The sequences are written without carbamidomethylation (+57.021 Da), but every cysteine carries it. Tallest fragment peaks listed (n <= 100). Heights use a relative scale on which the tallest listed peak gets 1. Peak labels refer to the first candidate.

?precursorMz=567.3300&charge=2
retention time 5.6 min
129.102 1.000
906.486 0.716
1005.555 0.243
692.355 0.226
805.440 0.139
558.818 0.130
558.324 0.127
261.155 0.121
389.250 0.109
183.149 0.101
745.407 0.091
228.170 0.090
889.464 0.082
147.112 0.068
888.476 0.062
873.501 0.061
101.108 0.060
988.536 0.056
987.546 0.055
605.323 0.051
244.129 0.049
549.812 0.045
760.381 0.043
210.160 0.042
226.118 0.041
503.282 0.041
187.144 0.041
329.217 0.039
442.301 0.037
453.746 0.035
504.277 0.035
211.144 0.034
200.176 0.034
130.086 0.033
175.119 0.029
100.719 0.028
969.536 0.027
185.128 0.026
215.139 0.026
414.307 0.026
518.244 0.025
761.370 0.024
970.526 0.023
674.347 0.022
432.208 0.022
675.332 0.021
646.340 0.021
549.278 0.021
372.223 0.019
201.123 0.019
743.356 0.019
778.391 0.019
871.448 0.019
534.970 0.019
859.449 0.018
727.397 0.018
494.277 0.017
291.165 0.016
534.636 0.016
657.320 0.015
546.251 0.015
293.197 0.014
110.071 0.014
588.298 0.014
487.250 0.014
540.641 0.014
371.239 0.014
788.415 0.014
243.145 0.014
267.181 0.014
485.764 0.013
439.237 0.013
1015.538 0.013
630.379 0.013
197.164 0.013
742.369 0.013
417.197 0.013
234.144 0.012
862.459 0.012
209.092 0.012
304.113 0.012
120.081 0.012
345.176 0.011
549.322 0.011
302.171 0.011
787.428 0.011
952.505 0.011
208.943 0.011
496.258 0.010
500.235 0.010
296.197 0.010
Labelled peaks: 101.108 is a1; 129.102 is y1-H2O; 130.086 is y1-NH3; 147.112 is y1; 187.144 is int TL-CO; 200.176 is a2; 201.123 is int VT; 210.160 is b2-H2O; 211.144 is b2-NH3; 215.139 is int TL; 228.170 is b2; 243.145 is y2-H2O; 244.129 is y2-NH3; 261.155 is y2; 302.171 is int TLS; 304.113 is int STD; 329.217 is b3; 345.176 is int TDK; 371.239 is y3-H2O; 372.223 is y3-NH3; 389.250 is y3; 414.307 is a4; 417.197 is int LSTD; 432.208 is int STDK; 442.301 is b4; 453.746 is y8^2; 485.764 is b9-NH3^2; 487.250 is y4-NH3; 494.277 is b9^2; 503.282 is y9^2; 504.277 is y4; 558.324 is p-H2O^2; 558.818 is p-NH3^2; 588.298 is y5-NH3; 605.323 is y5; 630.379 is b6; 674.347 is y6-H2O; 675.332 is y6-NH3; 692.355 is y6; 727.397 is b7-H2O; 745.407 is b7; 787.428 is y7-H2O; 788.415 is y7-NH3; 805.440 is y7; 873.501 is b8; 888.476 is y8-H2O; 889.464 is y8-NH3; 906.486 is y8; 969.536 is b9-H2O; 970.526 is b9-NH3; 987.546 is b9; 988.536 is y9-NH3; 1005.555 is y9
Possible peptides:
1. KVTLSTDKNK - very high, 99%
Formula: C48H88N14O17 | Calculated mass: 1132.6452 Da | Precursor mass error: +0.2 ppm | Share of listed intensity explained: 85% | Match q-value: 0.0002 | Organism: Homo sapiens | Observed mass: 1132.645 Da | Residues whose order the peaks leave open: none

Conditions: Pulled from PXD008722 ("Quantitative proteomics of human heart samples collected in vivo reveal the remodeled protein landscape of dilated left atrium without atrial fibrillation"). In terms of species, the sample is from Homo sapiens. Conditions of this sample: material: right atrium biopsy; clinical group: mitral valve regurgitation; fraction: 8. The proteins were cleaved with trypsin. MS instrument: Q Exactive | fragmentation: HCD.